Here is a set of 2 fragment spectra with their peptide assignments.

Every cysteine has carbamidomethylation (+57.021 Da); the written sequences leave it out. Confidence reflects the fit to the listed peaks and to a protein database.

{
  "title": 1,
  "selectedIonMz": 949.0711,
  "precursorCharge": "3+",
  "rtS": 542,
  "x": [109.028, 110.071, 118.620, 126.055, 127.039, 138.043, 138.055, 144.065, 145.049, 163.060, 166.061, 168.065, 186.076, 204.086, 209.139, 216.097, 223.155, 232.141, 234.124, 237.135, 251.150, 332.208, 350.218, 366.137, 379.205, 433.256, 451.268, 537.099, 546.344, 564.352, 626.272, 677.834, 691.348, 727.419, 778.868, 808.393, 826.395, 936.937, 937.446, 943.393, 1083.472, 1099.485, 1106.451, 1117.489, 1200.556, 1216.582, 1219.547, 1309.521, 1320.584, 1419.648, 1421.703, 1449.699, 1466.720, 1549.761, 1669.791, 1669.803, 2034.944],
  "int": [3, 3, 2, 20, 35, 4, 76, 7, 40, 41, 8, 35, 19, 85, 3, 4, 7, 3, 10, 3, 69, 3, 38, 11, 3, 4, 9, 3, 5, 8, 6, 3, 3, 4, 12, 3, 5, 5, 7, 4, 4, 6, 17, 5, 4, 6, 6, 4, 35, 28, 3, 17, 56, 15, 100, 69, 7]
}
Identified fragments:
232.141 y2
379.205 y3
626.272 y5
1216.582 y10
251.150 b2
350.218 b3
451.268 b4
564.352 b5
727.419 b6
332.208 b3-H2O
433.256 b4-H2O
546.344 b5-H2O
223.155 a2
138.055 HexNAc fragment oxonium
144.065 HexNAc fragment oxonium
168.065 HexNAc-2H2O oxonium
186.076 HexNAc-H2O oxonium
204.086 HexNAc oxonium
366.137 HexHexNAc oxonium
936.937 Y2++
1466.720 Y0
1669.803 Y1
2034.944 Y3
209.139 HV-CO internal
237.135 HV internal
110.071 imm(H)
937.446 Y2++ M+1
Top candidate: LHVTLYN(+1378.48)CSFGR (probable)
Modified residues: an N-glycan of composition HexNAc2Hex6 on N7
Elemental formula: C117H185N21O58S
Bond coverage: 8 of 11

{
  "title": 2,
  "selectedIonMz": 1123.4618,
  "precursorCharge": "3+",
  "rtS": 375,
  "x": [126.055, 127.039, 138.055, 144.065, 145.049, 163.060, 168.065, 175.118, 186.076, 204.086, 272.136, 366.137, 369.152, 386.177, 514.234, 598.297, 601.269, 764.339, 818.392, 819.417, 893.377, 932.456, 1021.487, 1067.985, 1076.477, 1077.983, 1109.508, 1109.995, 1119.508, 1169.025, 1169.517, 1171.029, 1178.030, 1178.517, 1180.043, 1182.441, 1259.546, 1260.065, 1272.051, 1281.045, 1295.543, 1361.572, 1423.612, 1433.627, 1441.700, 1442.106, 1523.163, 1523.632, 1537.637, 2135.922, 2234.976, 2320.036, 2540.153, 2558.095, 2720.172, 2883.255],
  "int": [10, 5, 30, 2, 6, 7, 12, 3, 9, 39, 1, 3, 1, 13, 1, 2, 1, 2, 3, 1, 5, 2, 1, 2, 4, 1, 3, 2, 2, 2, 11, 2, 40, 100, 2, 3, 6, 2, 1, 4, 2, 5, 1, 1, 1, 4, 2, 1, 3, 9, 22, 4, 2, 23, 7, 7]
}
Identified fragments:
175.118 y1
386.177 b3
514.234 b5
601.269 b6
764.339 b7
893.377 b8
1182.441 b10
1295.543 b11
1423.612 b12
1537.637 b13
272.136 y2-NH3
598.297 y6-NH3
369.152 b3-NH3
138.055 HexNAc fragment oxonium
144.065 HexNAc fragment oxonium
168.065 HexNAc-2H2O oxonium
186.076 HexNAc-H2O oxonium
204.086 HexNAc oxonium
366.137 HexHexNAc oxonium
1076.477 Y0++
1178.030 Y1++
2558.095 Y2
2720.172 Y3
Top candidate: RNDAGSYECEIQNPASAN(+1216.42)R (probable)
Modified residues: an N-glycan of composition HexNAc2Hex5 on N18
Elemental formula: C131H210N32O69S
Bond coverage: 10 of 18

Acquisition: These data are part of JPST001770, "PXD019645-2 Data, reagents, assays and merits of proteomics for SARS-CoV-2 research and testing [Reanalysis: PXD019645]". Digest: trypsin. The mass spectrometer was Orbitrap Fusion Lumos.